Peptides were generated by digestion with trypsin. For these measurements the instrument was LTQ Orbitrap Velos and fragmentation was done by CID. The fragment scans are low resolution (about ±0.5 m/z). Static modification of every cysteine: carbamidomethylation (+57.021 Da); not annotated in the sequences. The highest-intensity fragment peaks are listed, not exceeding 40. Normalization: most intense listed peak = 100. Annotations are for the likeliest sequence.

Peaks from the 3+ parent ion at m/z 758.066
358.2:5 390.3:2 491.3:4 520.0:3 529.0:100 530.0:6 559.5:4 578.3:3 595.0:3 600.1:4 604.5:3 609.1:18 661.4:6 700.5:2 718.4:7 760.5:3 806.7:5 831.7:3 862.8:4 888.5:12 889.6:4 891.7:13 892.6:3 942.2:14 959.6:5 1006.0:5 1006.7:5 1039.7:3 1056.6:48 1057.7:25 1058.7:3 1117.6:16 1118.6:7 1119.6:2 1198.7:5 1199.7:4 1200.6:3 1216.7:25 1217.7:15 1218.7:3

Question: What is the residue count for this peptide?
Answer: The peptide is 21 residues long.

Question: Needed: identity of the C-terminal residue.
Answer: It is lysine (K).

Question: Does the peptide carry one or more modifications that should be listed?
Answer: None.

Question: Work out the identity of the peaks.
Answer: {"y3": 390.3, "y4": 491.3, "y5": 604.5, "y6": 718.4, "y7": 831.7, "y8": 888.5, "y9": 959.6, "y10": 1056.6, "y10++": 529.0, "y11++": 578.3, "y15++": 806.7, "b6": 661.4, "b7": 760.5, "b10": 1117.6, "b10++": 559.5, "b11": 1216.7, "b11++": 609.1, "b17++": 891.7, "b18++": 942.2, "y10-H2O++": 520.0, "b11-H2O": 1198.7, "y8 M+1": 889.6, "y10 M+1": 1057.7, "b10 M+1": 1118.6, "b11 M+1": 1217.7}

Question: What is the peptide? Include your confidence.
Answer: LEGTFLVNDQVPAGLNLTQDK
ID confidence: confident

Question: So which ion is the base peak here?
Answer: The annotation at m/z 529.0 is y10++, which stands for the last 10 residues (PAGLNLTQDK), charge 2+.

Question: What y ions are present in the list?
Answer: y3, y4, y5, y6, y7, y8, y9, y10, y11 and y15.